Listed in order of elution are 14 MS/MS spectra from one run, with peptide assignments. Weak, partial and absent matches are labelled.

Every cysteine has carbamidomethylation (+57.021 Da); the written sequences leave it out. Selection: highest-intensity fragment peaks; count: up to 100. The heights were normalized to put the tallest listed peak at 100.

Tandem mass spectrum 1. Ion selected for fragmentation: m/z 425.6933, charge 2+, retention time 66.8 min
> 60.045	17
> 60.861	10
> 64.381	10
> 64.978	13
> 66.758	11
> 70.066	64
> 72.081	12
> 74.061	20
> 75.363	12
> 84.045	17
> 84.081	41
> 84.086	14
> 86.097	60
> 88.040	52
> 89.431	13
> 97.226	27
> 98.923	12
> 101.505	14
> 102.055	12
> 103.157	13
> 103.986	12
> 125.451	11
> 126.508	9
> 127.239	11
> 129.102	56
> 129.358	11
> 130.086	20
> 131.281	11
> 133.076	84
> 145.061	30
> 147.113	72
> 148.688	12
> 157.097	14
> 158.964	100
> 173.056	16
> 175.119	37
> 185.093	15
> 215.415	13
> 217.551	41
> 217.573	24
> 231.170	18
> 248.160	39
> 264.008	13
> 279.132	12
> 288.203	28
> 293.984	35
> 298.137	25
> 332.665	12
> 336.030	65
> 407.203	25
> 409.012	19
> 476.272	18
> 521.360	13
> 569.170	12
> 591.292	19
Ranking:
* DGSDDLTK 80%
Precursor neutral mass: 849.372 Da
Annotation:
60.045  S immonium
74.061  T immonium
84.081  K-NH3 immonium
86.097  L/I immonium
88.040  a1+
129.102  y1-H2O+
130.086  y1-NH3+
145.061  a2+
147.113  y1+
173.056  b2+
248.160  y2+
476.272  y4+
591.292  y5+

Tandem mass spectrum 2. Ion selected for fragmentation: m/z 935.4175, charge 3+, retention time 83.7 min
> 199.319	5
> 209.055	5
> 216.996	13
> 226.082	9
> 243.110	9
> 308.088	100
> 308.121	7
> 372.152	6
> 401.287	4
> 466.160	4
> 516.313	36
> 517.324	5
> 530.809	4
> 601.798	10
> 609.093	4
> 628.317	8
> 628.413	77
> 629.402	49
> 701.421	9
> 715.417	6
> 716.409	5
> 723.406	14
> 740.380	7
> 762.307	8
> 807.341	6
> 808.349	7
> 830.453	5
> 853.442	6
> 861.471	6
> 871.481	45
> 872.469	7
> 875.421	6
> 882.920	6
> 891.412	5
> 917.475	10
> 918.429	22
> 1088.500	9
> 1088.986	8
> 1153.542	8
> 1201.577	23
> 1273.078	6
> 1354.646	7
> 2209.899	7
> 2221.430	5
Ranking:
* NQEEQDAQNTDDSKPVNGESEGERK 60%
Precursor neutral mass: 2803.231 Da
Annotation:
226.082  b2-NH3+
243.110  b2+
372.152  b3+
891.412  y8+
1088.500  y20++
1201.577  y11+

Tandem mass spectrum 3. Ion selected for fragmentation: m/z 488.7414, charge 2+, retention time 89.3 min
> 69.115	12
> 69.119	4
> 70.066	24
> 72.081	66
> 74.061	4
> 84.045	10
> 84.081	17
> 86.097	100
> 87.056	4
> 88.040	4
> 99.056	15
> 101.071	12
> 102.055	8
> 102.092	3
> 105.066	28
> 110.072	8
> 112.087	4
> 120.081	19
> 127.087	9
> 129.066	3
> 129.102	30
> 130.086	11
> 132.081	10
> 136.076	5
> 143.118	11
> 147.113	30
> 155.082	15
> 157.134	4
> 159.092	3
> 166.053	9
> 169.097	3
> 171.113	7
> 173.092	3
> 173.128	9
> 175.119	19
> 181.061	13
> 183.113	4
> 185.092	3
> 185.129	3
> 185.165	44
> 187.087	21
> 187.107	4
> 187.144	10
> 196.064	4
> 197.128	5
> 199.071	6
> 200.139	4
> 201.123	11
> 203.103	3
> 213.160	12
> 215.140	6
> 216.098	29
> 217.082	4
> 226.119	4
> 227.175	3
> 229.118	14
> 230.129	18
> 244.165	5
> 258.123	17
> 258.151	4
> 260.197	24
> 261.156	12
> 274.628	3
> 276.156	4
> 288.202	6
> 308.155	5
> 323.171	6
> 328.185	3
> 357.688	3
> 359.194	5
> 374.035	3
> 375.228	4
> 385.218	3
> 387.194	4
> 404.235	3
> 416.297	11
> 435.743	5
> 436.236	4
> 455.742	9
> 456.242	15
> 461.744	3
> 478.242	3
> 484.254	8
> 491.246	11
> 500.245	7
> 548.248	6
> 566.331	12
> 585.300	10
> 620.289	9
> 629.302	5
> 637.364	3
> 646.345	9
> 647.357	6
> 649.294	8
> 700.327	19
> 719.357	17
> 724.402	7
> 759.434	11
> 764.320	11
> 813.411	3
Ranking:
* AWVESQEK 80%
Precursor neutral mass: 975.468 Da
Annotation:
72.081  V immonium
84.045  E-H2O immonium
84.081  K-NH3 immonium
101.071  Q immonium
102.055  E immonium
129.102  y1-H2O+
130.086  y1-NH3+
147.113  y1+
159.092  W immonium
230.129  a2+
258.123  b2+
276.156  y2+
491.246  y4+
620.289  y5+
719.357  y6+

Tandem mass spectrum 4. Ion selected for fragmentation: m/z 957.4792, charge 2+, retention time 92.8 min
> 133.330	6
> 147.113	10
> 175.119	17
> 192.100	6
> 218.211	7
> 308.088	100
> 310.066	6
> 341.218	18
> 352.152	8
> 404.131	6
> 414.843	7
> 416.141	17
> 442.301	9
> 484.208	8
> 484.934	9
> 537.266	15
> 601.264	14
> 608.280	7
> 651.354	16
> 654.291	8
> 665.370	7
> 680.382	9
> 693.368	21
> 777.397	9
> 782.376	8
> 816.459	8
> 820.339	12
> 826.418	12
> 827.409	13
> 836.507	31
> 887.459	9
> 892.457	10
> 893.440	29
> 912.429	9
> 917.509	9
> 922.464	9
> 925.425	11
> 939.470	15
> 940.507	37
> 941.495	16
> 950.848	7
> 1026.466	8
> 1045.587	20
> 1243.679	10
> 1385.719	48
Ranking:
* GNDEIPNEPTDKTEVKK 75%
Precursor neutral mass: 1912.944 Da
Annotation:
147.113  y1+
416.141  b4+
693.368  y12++
1045.587  y9+
1385.719  y12+

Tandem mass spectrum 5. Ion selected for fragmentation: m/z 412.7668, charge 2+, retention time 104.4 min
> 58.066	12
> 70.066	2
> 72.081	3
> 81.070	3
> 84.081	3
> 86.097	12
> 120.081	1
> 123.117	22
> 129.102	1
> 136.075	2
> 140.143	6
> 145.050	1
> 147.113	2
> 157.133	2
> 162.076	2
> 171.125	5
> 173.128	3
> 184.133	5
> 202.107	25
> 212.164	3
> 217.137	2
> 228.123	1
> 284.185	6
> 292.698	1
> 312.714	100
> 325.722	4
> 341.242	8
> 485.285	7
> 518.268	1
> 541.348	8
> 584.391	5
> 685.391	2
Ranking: no confident match
Precursor neutral mass: 823.519 Da

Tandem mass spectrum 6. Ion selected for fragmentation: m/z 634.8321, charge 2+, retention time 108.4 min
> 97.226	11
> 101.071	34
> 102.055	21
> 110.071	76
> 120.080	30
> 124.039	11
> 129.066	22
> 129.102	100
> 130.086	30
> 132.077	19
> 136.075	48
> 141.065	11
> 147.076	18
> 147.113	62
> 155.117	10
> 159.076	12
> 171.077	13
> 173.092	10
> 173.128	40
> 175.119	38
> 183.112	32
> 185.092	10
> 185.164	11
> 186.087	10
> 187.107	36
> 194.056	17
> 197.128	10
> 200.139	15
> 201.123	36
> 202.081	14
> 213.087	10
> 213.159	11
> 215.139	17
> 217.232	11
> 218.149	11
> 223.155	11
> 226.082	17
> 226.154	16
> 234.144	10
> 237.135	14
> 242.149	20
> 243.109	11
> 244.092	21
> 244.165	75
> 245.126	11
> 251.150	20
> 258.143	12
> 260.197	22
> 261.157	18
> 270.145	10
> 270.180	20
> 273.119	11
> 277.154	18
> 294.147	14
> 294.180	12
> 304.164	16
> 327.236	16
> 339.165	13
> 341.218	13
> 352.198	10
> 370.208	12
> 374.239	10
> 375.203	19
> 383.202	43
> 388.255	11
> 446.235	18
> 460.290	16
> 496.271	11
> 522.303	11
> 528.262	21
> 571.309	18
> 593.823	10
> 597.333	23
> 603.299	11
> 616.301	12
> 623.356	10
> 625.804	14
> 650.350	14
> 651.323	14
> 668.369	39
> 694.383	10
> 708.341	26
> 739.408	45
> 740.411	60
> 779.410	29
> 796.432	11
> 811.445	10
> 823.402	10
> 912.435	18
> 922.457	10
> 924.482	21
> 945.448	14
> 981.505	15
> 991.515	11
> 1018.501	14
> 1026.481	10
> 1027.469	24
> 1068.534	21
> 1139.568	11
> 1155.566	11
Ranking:
* VTGVYELSLCK 55%
Precursor neutral mass: 1267.650 Da
Annotation:
102.055  E immonium
129.102  y1-H2O+
130.086  y1-NH3+
136.075  Y immonium
147.113  y1+
173.128  a2+
183.112  b2-H2O+
201.123  b2+
258.143  b3+
912.435  y7+
1068.534  y9+

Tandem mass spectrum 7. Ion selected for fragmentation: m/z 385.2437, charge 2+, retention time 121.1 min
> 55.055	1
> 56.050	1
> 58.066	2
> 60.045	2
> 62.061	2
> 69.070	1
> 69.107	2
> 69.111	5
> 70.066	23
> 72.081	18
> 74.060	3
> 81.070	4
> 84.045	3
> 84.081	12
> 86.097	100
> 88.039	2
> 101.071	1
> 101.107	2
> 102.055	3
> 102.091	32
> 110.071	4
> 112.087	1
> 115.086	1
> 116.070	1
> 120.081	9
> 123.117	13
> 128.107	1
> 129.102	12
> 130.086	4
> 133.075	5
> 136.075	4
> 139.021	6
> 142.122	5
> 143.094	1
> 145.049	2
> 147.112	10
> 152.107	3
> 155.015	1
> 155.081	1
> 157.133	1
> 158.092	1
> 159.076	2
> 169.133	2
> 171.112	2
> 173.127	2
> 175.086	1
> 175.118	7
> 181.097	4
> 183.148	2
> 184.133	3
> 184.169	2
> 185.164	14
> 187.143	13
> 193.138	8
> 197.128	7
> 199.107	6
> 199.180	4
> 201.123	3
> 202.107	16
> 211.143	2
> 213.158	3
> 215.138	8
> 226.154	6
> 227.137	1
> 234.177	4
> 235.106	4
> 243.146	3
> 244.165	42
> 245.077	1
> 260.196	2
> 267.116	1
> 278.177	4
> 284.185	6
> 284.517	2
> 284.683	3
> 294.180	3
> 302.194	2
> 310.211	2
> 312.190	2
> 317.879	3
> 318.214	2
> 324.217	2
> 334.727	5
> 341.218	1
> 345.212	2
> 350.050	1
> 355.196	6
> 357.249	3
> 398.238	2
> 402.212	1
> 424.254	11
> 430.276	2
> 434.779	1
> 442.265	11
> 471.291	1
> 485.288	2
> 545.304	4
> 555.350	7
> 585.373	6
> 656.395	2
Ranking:
* LTIPTPK 95%
Formula: C36H64N8O10
Explained intensity: 52%
Precursor neutral mass: 768.473 Da
Annotation:
70.066  P immonium
74.060  T immonium
84.081  K-NH3 immonium
86.097  L/I immonium
101.107  K immonium
129.102  y1-H2O+
130.086  y1-NH3+
147.112  y1+
171.112  int. PT-CO
181.097  int. PT-H2O
183.148  int. IP-CO
187.143  a2+
197.128  b2-H2O+
199.107  int. PT
211.143  int. IP
215.138  b2+
226.154  y2-H2O+
227.137  y2-NH3+
244.165  y2+
278.177  y5++
294.180  int. TIP-H2O
310.211  b3-H2O+
312.190  int. TIP
345.212  y3+
424.254  y4-H2O+
442.265  y4+
555.350  y5+
656.395  y6+

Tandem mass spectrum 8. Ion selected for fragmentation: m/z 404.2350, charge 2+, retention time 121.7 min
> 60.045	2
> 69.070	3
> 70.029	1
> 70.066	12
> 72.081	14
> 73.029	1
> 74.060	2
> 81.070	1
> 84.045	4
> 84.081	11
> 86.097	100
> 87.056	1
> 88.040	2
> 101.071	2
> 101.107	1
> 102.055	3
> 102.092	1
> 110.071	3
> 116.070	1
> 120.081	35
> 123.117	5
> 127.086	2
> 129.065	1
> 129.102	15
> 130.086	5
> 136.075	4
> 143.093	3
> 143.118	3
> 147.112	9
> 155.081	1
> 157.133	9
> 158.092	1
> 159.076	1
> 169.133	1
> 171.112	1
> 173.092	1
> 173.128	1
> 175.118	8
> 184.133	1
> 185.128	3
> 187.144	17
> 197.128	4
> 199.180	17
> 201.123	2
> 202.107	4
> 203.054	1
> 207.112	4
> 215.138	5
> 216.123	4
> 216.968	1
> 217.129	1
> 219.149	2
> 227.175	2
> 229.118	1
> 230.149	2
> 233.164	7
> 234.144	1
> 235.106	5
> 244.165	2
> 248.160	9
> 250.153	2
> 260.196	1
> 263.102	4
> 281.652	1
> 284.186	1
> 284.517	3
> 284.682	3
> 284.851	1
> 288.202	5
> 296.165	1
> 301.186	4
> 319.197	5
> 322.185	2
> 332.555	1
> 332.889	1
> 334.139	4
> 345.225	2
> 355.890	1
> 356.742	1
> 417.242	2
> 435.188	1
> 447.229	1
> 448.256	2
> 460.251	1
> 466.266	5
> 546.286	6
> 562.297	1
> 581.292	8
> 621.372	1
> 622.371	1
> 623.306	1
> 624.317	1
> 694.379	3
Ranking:
* IIDFATK 95%
Formula: C38H62N8O11
Explained intensity: 57%
Precursor neutral mass: 806.455 Da
Annotation:
74.060  T immonium
84.081  K-NH3 immonium
86.097  L/I immonium
88.040  D immonium
101.107  K immonium
120.081  F immonium
129.102  y1-H2O+
130.086  y1-NH3+
147.112  y1+
155.081  int. AT-H2O
173.092  int. AT
199.180  a2+
201.123  int. ID-CO
227.175  b2+
229.118  int. ID
230.149  y2-H2O+
235.106  int. DF-CO
248.160  y2+
263.102  int. DF
301.186  y3-H2O+
319.197  y3+
334.139  int. DFA
435.188  int. DFAT
448.256  y4-H2O+
466.266  y4+
581.292  y5+
694.379  y6+

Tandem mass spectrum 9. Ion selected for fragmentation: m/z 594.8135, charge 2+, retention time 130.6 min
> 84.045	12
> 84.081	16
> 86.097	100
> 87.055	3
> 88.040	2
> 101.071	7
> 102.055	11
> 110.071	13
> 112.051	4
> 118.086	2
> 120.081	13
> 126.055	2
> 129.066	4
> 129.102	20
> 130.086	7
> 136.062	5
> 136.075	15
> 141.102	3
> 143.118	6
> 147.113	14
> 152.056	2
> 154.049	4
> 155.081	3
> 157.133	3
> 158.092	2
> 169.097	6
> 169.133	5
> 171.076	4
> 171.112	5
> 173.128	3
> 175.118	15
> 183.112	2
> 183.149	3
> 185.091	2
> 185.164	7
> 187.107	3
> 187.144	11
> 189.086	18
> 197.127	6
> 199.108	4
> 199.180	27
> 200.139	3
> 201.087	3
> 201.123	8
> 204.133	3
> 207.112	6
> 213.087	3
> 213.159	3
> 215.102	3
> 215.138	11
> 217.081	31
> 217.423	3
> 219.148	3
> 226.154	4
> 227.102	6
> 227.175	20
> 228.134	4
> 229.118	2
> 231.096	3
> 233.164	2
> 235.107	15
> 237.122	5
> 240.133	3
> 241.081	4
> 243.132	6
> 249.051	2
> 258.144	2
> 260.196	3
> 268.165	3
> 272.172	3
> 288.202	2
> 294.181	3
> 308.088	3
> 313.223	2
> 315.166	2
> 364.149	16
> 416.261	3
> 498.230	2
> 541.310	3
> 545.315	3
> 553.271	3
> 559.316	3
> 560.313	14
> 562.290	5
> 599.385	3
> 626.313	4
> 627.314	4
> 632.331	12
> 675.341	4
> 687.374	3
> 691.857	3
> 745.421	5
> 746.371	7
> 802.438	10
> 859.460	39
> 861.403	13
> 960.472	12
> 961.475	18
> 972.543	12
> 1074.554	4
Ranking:
* ESIVQTDQIR 65%
Precursor neutral mass: 1187.612 Da
Annotation:
84.045  E-H2O immonium
86.097  L/I immonium
88.040  D immonium
101.071  Q immonium
102.055  a1+
158.092  y1-NH3+
175.118  y1+
189.086  a2+
217.081  b2+
288.202  y2+
416.261  y3+
632.331  y5+
859.460  y7+
972.543  y8+

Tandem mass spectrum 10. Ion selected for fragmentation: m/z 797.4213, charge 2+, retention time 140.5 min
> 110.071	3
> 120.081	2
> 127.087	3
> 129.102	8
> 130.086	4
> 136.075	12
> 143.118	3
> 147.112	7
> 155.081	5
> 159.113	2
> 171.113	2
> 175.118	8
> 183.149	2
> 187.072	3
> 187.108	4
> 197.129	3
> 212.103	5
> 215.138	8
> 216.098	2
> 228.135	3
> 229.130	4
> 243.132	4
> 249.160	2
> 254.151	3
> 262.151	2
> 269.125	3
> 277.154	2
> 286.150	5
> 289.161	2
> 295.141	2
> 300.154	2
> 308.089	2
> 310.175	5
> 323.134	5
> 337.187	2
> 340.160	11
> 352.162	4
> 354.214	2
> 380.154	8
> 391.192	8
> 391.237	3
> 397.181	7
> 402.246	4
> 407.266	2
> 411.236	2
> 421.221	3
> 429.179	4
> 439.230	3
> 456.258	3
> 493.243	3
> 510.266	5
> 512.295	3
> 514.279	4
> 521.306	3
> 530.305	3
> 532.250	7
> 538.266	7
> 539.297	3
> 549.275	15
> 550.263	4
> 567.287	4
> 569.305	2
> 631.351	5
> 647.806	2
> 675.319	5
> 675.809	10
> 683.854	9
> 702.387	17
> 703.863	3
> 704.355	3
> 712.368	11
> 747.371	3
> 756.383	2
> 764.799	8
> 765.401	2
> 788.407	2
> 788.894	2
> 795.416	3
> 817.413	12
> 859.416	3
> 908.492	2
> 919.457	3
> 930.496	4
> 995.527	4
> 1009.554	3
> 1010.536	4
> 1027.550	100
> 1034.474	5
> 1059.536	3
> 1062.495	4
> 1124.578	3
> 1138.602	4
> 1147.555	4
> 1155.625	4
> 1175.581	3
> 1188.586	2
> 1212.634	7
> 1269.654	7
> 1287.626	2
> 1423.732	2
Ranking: no peptide assigned
Precursor neutral mass: 1592.828 Da

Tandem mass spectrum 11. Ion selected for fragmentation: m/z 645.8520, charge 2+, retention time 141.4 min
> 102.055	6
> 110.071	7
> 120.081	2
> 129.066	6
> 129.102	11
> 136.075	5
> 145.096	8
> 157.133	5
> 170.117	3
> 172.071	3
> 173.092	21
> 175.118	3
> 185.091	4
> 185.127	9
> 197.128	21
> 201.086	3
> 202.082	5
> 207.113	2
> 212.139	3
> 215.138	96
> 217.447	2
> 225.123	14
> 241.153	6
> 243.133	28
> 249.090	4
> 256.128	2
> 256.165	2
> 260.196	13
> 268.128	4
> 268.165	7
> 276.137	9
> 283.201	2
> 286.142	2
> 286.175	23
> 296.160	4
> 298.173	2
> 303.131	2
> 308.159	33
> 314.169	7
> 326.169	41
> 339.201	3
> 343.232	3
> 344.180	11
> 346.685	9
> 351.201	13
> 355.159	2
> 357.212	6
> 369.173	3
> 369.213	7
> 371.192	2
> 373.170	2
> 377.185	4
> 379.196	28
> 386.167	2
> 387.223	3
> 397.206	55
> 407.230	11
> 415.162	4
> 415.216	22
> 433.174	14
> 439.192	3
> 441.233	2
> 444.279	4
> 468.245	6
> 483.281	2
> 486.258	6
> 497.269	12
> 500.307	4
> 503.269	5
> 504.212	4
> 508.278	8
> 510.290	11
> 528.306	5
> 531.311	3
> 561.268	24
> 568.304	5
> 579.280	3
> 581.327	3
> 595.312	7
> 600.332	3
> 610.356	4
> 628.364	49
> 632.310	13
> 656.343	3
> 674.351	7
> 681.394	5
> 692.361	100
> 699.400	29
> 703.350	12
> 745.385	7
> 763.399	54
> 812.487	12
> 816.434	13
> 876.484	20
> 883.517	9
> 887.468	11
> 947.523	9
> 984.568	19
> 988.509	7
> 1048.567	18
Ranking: no reliable match
Precursor neutral mass: 1289.689 Da

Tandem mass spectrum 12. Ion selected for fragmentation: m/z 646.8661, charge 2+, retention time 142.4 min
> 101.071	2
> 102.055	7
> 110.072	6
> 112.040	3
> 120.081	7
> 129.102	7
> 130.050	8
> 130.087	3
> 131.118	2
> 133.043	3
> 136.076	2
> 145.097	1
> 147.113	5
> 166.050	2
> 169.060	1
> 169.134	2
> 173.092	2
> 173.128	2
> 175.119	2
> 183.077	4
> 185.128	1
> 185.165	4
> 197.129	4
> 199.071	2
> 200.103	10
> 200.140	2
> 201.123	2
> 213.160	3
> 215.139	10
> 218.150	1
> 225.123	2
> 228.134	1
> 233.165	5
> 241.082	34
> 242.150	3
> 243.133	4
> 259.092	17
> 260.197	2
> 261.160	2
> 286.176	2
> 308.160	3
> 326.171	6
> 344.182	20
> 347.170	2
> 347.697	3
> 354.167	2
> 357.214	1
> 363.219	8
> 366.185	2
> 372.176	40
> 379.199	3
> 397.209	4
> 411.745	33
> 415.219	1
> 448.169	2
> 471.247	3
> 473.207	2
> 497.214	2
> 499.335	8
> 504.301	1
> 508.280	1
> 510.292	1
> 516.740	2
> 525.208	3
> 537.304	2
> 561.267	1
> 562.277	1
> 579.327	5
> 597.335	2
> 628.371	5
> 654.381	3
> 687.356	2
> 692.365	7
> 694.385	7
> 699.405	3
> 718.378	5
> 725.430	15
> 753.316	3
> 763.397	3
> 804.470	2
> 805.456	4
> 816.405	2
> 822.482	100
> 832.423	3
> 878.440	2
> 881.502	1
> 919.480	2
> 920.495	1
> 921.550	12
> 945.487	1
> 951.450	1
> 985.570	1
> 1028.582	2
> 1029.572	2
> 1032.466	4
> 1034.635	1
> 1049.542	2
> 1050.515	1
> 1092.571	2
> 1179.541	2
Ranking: none found
Precursor neutral mass: 1291.718 Da

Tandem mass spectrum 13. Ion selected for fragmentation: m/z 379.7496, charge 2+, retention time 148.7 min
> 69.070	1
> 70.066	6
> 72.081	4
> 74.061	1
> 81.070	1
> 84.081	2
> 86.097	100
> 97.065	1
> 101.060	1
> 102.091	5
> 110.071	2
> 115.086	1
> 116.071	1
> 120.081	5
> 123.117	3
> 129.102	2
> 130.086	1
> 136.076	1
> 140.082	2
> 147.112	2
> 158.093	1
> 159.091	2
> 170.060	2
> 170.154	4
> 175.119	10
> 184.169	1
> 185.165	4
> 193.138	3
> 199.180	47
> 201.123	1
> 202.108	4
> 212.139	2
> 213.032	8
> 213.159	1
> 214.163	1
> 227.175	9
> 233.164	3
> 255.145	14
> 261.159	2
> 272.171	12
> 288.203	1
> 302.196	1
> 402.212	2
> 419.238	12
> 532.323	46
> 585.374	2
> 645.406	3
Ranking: no peptide assigned
Precursor neutral mass: 757.485 Da

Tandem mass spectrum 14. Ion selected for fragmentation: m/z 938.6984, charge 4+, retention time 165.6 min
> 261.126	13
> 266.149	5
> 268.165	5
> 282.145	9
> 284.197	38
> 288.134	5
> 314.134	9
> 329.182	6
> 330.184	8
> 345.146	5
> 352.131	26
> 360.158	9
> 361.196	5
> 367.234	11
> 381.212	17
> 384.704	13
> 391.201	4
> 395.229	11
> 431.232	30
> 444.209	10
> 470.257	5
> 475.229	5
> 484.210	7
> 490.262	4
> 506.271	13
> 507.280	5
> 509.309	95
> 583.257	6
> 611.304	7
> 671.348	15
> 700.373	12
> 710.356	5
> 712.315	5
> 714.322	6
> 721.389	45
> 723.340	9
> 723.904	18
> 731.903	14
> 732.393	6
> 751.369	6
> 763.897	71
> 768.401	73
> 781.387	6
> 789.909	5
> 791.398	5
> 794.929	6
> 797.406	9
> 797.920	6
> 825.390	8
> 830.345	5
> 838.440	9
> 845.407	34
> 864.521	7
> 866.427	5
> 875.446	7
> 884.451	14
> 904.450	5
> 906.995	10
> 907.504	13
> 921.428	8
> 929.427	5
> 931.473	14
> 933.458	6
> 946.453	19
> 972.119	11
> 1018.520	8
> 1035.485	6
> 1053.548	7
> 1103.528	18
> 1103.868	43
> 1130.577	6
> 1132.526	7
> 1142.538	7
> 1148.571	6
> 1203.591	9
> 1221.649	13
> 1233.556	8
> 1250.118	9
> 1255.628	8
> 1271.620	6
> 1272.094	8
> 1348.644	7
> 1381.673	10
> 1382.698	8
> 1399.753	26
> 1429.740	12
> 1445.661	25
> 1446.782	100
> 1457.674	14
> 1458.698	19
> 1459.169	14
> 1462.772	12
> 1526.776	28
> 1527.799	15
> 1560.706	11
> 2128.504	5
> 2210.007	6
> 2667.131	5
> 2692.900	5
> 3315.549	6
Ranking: no peptide assigned
Precursor neutral mass: 3750.764 Da
Several fragments fit a peptide of similar m/z: VALM(ox)PQEEVELLPPAPK/2 at m/z 939.01, with b3+ 284.197, b4+ 431.232, y5+ 509.309, y8+ 864.521, b10+ 1142.538, b11+ 1255.628, y13+ 1446.782

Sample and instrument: The specimen is from Danio rerio. Conditions of this sample: material: whole brain homogenate. Proteolysis: trypsin. MS used: Q Exactive.